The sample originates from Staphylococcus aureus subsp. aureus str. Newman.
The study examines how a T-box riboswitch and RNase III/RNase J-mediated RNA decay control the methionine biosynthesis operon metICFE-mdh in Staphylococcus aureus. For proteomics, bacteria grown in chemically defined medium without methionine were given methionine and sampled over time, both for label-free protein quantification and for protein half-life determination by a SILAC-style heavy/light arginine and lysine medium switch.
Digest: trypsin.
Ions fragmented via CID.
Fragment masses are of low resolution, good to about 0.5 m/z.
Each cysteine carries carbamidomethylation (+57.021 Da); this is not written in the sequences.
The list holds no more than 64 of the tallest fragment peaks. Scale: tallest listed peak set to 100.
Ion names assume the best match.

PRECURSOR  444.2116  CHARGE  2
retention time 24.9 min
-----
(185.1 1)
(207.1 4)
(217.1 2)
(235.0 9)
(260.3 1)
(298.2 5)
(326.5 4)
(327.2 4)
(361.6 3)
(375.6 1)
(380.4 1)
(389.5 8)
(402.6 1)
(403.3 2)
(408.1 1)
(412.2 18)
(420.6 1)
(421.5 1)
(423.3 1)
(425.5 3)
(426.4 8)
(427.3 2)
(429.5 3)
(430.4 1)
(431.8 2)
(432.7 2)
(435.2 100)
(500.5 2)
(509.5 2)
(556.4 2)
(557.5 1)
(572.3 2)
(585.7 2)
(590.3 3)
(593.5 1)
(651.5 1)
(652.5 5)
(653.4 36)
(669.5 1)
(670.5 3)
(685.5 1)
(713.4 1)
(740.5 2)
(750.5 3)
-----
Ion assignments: y2 (298.2), y4 (556.4), y5 (653.4), y5++ (327.2), b2 (235.0), b5 (590.3), a2 (207.1), precursor-H2O++ (435.2)
Assignment: M(ox)SPEEIR(+10)
Estimated probability: 80%
Next best: M(ox)SPEELR(+10) [15%]
The I/L forms fit the peaks equally well.
Neutral mass: 886.409 Da